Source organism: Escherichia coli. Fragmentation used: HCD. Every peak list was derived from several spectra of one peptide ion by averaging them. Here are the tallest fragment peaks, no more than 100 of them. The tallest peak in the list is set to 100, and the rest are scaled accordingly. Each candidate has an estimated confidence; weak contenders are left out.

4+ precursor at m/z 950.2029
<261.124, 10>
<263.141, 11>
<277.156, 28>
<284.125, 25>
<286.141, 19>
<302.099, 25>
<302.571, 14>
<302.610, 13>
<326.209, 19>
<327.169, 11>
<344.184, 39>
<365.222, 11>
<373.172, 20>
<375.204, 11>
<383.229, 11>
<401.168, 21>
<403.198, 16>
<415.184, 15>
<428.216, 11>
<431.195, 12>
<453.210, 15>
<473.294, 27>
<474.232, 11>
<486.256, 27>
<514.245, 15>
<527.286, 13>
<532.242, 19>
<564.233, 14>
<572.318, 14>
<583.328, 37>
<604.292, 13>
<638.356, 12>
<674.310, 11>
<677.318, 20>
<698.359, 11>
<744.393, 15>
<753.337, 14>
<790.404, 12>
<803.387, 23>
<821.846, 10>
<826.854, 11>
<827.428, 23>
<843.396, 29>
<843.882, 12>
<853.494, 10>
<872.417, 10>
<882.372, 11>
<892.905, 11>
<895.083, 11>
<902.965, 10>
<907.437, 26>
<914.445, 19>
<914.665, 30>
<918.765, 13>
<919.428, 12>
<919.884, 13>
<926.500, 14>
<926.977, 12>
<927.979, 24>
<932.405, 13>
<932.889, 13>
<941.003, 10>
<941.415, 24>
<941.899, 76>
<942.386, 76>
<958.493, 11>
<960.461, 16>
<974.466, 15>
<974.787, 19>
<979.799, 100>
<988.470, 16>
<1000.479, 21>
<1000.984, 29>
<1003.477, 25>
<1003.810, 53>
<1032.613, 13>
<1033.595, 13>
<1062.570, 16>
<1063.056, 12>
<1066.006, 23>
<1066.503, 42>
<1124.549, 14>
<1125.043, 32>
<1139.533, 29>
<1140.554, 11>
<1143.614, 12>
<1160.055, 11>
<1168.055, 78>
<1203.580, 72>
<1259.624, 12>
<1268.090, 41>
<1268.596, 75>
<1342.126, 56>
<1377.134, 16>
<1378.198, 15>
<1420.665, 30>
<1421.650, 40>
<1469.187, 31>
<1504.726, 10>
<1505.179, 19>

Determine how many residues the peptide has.
A total of 35 residues.

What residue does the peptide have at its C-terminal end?
R, arginine.

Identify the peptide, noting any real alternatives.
{"LDEGVYLAPSAFEAGFMSVAHSMEDINNTIDAARR": "near certain, 99%"}

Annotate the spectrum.
mz,ion
473.29,y4
344.18,y9+++
1143.61,y10 +I
572.32,y10++
803.39,y14++
907.44,y16++ +AH
1000.48,y18++ +SV
1066.01,y19++ +M
1139.53,y20++ +F
1168.06,y21++ +G
1203.58,y22++ +A
1268.09,y23++ +E
1377.13,y25++ +AF
1420.67,y26++ +S
1469.19,y27++ +P
979.80,y27+++
1504.73,y28++ +A
1003.48,y28+++
415.18,b4
514.25,b5 +V
677.32,b6 +Y
790.40,b7 +L
958.49,b9 +AP
1140.55,b22++
486.26,a5
286.14,internal EGV
302.10,internal DEG
327.17,internal APSA
401.17,internal DEGV
403.20,internal PSAF
532.24,internal PSAFE
1000.98,y18++ 13C
1003.81,y28+++ 13C
1066.50,y19++ 13C
1268.60,y23++ 13C

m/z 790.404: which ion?
The peak at m/z 790.404 comes from b7, that is, the first 7 residues (LDEGVYL), charge 1+.

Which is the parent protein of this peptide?
Glutamate-1-semialdehyde 2,1-aminomutase (hemL, P23893), residues 387 to 421.

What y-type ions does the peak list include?
y4, y9, y10, y14, y16, y18, y19, y20, y21, y22, y23, y25, y26, y27 and y28.